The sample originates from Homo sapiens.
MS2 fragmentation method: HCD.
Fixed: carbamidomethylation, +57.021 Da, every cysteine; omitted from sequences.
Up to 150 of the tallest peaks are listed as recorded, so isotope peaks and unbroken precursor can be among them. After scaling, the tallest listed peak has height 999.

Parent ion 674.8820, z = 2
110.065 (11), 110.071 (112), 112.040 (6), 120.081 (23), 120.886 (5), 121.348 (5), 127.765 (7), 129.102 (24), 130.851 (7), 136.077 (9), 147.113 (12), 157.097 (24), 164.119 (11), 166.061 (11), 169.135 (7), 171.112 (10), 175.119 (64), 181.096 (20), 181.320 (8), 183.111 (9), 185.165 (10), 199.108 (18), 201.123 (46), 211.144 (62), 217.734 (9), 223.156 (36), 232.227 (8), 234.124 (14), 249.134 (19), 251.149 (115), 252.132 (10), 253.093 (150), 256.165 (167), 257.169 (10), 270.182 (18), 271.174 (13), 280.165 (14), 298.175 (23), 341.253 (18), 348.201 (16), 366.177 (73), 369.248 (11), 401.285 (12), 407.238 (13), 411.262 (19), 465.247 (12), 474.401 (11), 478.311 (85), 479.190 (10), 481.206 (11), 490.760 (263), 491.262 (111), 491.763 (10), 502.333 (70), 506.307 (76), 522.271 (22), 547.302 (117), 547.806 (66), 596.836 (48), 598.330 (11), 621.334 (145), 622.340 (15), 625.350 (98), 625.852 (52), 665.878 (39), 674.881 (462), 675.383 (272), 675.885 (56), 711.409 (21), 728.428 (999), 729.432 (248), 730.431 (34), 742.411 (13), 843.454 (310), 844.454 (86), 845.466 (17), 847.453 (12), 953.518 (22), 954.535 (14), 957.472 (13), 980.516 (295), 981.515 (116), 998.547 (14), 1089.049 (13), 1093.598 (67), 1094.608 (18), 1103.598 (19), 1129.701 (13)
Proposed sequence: VGVLHDPETLLR
Probability correct: 99%
Formula: C60H101N17O18
Theoretical neutral mass: 1347.7510 Da
Intensity explained: 88%
Taxon: Homo sapiens
Measured neutral mass: 1347.749 Da
Identified fragments: 175.119 y1 | 401.285 y3 | 502.333 y4 | 728.428 y6 | 843.454 y7 | 980.516 y8 | 490.760 y8++ | 1093.598 y9 | 547.302 y9++ | 596.836 y10++ | 625.350 y11++ | 157.097 b2 | 256.165 b3 | 369.248 b4 | 506.307 b5 | 621.334 b6 | 271.174 y2-NH3 | 129.102 a2 | 341.253 a4 | 478.311 a5 | 665.878 parent-H2O++ | 674.881 parent++ | 223.156 int LH-CO | 251.149 int LH | 253.093 int HD | 270.182 int GVL | 366.177 int LHD | 407.238 int GVLH | 465.247 int VLHD | 479.190 int HDPE | 110.071 imm. H | 257.169 b3 M+1 | 491.262 y8++ M+1 | 491.763 y8++ M+2 | 547.806 y9++ M+1 | 622.340 b6 M+1 | 625.852 y11++ M+1 | 675.383 parent++ M+1 | 675.885 parent++ M+2 | 729.432 y6 M+1 | 730.431 y6 M+2 | 844.454 y7 M+1 | 981.515 y8 M+1 | 1094.608 y9 M+1